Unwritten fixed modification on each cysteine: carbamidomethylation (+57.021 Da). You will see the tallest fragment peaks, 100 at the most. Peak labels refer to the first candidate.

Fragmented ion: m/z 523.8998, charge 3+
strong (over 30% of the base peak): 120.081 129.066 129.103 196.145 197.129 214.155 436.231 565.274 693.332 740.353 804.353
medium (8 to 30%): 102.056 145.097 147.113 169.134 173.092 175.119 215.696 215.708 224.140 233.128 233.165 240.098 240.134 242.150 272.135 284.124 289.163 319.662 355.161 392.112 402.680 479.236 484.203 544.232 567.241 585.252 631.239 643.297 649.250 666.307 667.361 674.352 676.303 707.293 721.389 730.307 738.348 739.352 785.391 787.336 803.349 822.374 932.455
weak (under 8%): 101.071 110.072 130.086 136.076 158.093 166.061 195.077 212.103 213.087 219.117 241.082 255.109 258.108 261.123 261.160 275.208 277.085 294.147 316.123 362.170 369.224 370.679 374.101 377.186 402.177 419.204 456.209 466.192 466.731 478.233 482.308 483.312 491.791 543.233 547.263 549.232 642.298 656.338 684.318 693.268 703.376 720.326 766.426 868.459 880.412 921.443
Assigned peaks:
y5 693.332
y3 436.231
y4 565.274
Imm-F 120.081
y1 175.119
a1 102.056
y5-NH3 676.303
y6 822.374
b4-H2O 484.203
internal DEM[+15.9949] 392.112
b5-H2O 631.239
y2 289.163
b5-CH4SO 585.252
b5 649.250
b2-H2O 240.134
y2-NH3 272.135
b3-H2O 355.161
b6-H2O 730.307
Imm-Q 101.071
y4-H2O 547.263
y3-NH3 419.204
y7 921.443
y1-NH3 158.093
b6-CH4SO 684.318
b5-H2O²⁺ 316.123
internal DEM[+15.9949]-H2O 374.101
Ranked matches:
- EKDEM[+15.9949]VEQEFNR: 99%
Mass error: -0.1 ppm | Observed mass: 1568.678 Da

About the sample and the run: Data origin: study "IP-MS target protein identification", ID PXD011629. Experimental condition: material: SDS-PAGE gel band of immunoprecipitate; treatment: immunoprecipitation with monoclonal antibody; extract: antibody pull-down, in-gel digest. Enzyme: trypsin. The data were collected using HCD fragmentation.